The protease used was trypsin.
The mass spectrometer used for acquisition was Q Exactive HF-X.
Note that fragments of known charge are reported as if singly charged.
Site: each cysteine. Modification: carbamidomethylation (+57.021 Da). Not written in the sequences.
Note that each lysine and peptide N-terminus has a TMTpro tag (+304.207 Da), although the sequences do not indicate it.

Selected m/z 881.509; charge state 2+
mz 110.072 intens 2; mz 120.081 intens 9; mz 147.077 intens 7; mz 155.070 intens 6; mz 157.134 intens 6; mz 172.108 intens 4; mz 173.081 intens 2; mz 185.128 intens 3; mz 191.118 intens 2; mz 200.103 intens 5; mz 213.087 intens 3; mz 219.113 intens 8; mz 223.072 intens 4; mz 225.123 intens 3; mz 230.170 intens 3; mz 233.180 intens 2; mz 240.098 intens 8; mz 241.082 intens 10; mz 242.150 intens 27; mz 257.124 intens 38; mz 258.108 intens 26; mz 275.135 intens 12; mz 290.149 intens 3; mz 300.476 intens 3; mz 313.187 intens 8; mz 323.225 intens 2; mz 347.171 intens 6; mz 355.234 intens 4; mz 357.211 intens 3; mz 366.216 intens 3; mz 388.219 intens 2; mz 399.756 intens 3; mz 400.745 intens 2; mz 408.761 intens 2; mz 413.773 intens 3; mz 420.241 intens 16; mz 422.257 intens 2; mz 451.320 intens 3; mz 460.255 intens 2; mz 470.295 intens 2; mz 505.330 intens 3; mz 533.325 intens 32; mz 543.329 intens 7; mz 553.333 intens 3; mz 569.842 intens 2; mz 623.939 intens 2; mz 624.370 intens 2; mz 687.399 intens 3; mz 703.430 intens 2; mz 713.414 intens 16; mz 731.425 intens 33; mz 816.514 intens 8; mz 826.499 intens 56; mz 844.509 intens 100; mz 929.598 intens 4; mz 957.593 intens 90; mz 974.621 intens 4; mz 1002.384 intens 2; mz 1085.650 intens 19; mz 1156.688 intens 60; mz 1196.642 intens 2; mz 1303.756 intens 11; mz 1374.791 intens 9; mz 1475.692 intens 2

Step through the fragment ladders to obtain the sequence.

The 2+ precursor at m/z 881.509 corresponds to a neutral mass of 1761.003 Da.

Here is the y series, read from the C-terminus and starting from water plus a proton (19.018):
y1 147.077: +128.059 = Q
y2 275.135: +128.058 = Q
y3 388.219: +113.084 = L/I
Gap between the last y ion and the whole peptide (MH+): 1373.79 = an unassigned stretch

Reading from the N-terminal end, the b series starts at a proton (1.007):
b1 420.241: +419.234 = D with the terminal +304.21
b2 533.325: +113.084 = L/I
b4 731.425: +198.100 = a gap that may be P + T (this step gives no order)
b5 844.509: +113.084 = L/I
b6 957.593: +113.084 = L/I
b7 1085.650: +128.057 = Q
b8 1156.688: +71.038 = A
b9 1303.756: +147.068 = F
b10 1374.791: +71.035 = A
From the end of the b ladder to the whole peptide (MH+, less water): 369.21 = an unassigned stretch

That gives DL<gap 198.100>LLQAFALQQ; these steps do not settle the rest. Leu and Ile weigh the same, so both are written L.

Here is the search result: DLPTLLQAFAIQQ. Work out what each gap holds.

- PT: calculated 198.100, observed 198.100
The whole peptide comes to 1761.000 Da, against 1761.003 measured.

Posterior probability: 99%
Assignments:
y1 147.077
y2 275.135
y3 388.219
b1 420.241
b2 533.325
b4 731.425
b5 844.509
b6 957.593
b7 1085.650
b8 1156.688
b9 1303.756
b10 1374.791
y2-H2O 257.124
y2-NH3 258.108
b4-H2O 713.414
b5-H2O 826.499
a2 505.330
a4 703.430
a5 816.514
a6 929.598
internal-AI-CO 157.134
internal-QA-CO 172.108
internal-AI 185.128
internal-AF-CO 191.118
internal-QA 200.103
internal-AF 219.113
internal-LQ 242.150
internal-AFA 290.149
internal-LQA 313.187
internal-QAF 347.171
internal-LLQ 355.234
internal-LQAF 460.255
internal-PTLLQ 553.333
internal-PTLLQA 624.370
immonium F 120.081